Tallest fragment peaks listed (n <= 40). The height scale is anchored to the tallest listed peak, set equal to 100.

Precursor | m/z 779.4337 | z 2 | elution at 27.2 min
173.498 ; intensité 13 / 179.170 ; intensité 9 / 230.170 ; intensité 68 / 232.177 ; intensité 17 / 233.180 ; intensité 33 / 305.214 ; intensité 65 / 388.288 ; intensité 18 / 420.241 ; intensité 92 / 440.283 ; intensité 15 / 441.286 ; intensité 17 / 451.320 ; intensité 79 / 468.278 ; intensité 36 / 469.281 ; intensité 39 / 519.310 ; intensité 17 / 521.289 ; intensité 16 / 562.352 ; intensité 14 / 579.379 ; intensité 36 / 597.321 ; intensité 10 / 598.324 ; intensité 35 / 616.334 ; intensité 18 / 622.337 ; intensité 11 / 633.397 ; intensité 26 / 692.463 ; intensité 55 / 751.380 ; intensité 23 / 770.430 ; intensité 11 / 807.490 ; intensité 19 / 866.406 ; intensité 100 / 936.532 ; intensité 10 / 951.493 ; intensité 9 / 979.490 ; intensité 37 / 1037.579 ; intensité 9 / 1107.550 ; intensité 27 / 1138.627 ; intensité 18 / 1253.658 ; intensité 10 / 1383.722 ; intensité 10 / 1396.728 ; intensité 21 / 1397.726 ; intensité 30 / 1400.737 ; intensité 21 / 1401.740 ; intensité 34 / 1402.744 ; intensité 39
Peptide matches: {"[TMTpro]-DTTEDLQK[TMTpro]": 0.99}
Backbone bonds with an ion: 7 of 7 | Residues whose order the peaks leave open: none
Identified fragments:
173.498 ; intensité 13 (?) / 179.170 ; intensité 9 (?) / 230.170 ; intensité 68 (?) / 232.177 ; intensité 17 (?) / 233.180 ; intensité 33 (?) / 305.214 ; intensité 65 (whole tag) / 388.288 ; intensité 18 (?) / 420.241 ; intensité 92 (b1) / 440.283 ; intensité 15 (?) / 441.286 ; intensité 17 (?) / 451.320 ; intensité 79 (y1) / 468.278 ; intensité 36 (?) / 469.281 ; intensité 39 (?) / 519.310 ; intensité 17 (?) / 521.289 ; intensité 16 (b2) / 562.352 ; intensité 14 (y2-NH3) / 579.379 ; intensité 36 (y2) / 597.321 ; intensité 10 (?) / 598.324 ; intensité 35 (?) / 616.334 ; intensité 18 (?) / 622.337 ; intensité 11 (b3) / 633.397 ; intensité 26 (?) / 692.463 ; intensité 55 (y3) / 751.380 ; intensité 23 (b4) / 770.430 ; intensité 11 (prec-H2O++) / 807.490 ; intensité 19 (y4) / 866.406 ; intensité 100 (b5) / 936.532 ; intensité 10 (y5) / 951.493 ; intensité 9 (a6) / 979.490 ; intensité 37 (b6) / 1037.579 ; intensité 9 (y6) / 1107.550 ; intensité 27 (b7) / 1138.627 ; intensité 18 (y7) / 1253.658 ; intensité 10 (?) / 1383.722 ; intensité 10 (?) / 1396.728 ; intensité 21 (?) / 1397.726 ; intensité 30 (?) / 1400.737 ; intensité 21 (?) / 1401.740 ; intensité 34 (?) / 1402.744 ; intensité 39 (?)

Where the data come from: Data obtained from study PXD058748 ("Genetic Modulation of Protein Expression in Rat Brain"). In terms of species, the sample is from Rattus norvegicus. Sample details: material: whole brain. Protease: trypsin. Measured on Orbitrap Fusion (HCD).